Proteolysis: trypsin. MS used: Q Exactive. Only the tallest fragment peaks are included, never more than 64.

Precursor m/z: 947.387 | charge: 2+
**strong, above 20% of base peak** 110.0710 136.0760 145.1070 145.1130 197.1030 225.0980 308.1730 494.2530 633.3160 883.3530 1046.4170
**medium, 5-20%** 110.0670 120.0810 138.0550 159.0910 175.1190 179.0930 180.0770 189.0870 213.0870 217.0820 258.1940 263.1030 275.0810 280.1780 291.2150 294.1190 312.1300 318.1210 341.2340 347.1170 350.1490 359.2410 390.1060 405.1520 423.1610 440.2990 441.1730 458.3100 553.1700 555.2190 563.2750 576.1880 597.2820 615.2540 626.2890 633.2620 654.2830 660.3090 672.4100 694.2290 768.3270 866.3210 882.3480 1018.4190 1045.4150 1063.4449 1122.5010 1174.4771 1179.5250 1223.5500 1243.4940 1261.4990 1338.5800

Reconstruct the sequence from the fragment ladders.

The neutral mass is 1892.759 Da for the 2+ precursor at m/z 947.387.

b ions read from the N-terminal end; the starting point is a proton (1.007):
b1 308.1730: +307.1657 = Y with the terminal +144.10
b2 494.2530: +186.0800 = W
b3 654.2830: +160.0300 = C(+57.02)
b4 768.3270: +114.0440 = N
b5 883.3530: +115.0260 = D
b6 1046.4170: +163.0640 = Y
b7 1174.4771: +128.0601 = Q
b8 1261.4990: +87.0219 = S
Beyond the last b ion, up to the whole peptide (MH+, less water): 614.26 = a gap, left open

The steps fix (+144.10)-YWC(+57.02)NDYQS[614.26], where a mass stands for residues that they leave open.

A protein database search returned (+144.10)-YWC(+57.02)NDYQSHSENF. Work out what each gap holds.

The gap of 614.26 is HSENF, calculated 614.245.
The whole peptide comes to 1892.755 Da, against 1892.759 measured.

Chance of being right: 99%
Peak annotations:
633.2620  y5
308.1730  b1
494.2530  b2
654.2830  b3
768.3270  b4
883.3530  b5
1046.4170  b6
1174.4771  b7
1261.4990  b8
263.1030  y2-NH3
615.2540  y5-H2O
866.3210  b5-NH3
1243.4940  b8-H2O
280.1780  a1
626.2890  a3
1018.4190  a6
189.0870  internal SE-CO
197.1030  internal SH-CO
217.0820  internal SE
225.0980  internal SH
275.0810  internal C(+57.02)N
294.1190  internal SHS-H2O
312.1300  internal SHS
347.1170  internal WC(+57.02)
390.1060  internal C(+57.02)ND
441.1730  internal SHSE
553.1700  internal C(+57.02)NDY
576.1880  internal WC(+57.02)ND
110.0710  imm. H
120.0810  imm. F
136.0760  imm. Y
159.0910  imm. W